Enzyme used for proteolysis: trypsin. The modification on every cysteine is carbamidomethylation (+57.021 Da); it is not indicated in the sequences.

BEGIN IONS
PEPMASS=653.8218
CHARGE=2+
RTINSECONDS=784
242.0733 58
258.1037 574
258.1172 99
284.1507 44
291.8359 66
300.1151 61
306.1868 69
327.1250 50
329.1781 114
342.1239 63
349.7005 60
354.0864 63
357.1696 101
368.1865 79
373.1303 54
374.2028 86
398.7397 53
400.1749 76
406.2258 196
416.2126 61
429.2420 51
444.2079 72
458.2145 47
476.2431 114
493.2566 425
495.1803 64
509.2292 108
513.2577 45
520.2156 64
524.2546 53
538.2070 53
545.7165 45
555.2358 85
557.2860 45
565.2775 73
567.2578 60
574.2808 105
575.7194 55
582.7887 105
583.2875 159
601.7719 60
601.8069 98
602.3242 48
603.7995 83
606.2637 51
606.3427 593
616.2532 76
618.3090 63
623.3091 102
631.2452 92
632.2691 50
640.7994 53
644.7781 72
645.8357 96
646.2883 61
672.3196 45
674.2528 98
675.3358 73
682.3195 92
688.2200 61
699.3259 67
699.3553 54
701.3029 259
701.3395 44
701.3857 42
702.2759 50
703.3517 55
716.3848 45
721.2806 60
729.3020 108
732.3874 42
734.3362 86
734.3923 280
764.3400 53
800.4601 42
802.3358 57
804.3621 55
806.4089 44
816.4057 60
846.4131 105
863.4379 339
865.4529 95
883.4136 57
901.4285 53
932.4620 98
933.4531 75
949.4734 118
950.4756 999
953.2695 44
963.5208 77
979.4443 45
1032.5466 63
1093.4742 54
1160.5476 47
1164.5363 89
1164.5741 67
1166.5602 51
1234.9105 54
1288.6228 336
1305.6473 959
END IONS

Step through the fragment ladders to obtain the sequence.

Neutral mass 1305.629 Da (precursor m/z 653.8218, 2+).

y series read C-terminus first; origin at water plus a proton (19.018):
y? 406.2258: +387.2080 = an unresolved gap
y? 493.2566: +87.0308 = S
y? 606.3427: +113.0861 = L/I
y? 734.3923: +128.0496 = Q
y? 863.4379: +129.0456 = E
y? 950.4756: +87.0377 = S
y? 1164.5741: +214.0985 = possibly D + V (order not shown)
Difference between MH+ and the last y ion: 142.06 = a gap consistent with A + A

Reading the b ions from the N-terminus, with a proton (1.007) as the start:
b? 258.1037: +257.0964 = possibly C(+57.02) + P, or E + Q (order not shown)
b? 444.2079: +186.1042 = possibly S + V (order not shown)
b? 701.3029: +257.0950 = possibly C(+57.02) + P, or E + Q (order not shown)
b? 901.4285: +200.1256 = possibly L/I + S, or T + V (order not shown)
b? 1160.5476: +259.1191 = possibly K + M (order not shown)
Last b ion to whole peptide (MH+, less water): 128.08 = K

b 258.1037 plus y 1164.5741 differs from the neutral mass plus two protons by 115.03 = D
b 258.1037 plus y 950.4756 differs from the neutral mass plus two protons by 99.06 = V

That gives <gap 142.06>DVSEQLS<gap 259.1191>K; these steps do not settle the rest. Each L may be isoleucine.

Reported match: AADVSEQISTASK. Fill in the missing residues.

Gap 142.06 -> AA (142.074)
Gap 259.1191 -> TAS (259.117)
Calculated mass 1305.641 Da; observed 1305.629 Da.

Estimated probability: 99%
Peak assignments: {"y9": 950.4756, "y6": 606.3427, "b3": 258.1037, "y5": 493.2566, "y8": 863.4379, "y7": 734.3923, "b7": 701.3029, "y4": 406.2258, "internal QIS": 329.1781, "y5-NH3": 476.2431, "y11-NH3++": 574.2808, "y11++": 582.7887, "y8-NH3": 846.4131, "y9-H2O": 932.4620, "b6-H2O": 555.2358, "y9-NH3": 933.4531, "b5": 444.2079, "y11": 1164.5741, "y12++": 618.3090, "a5": 416.2126, "b9-H2O": 883.4136, "b9": 901.4285, "b12": 1160.5476, "y7-H2O": 716.3848}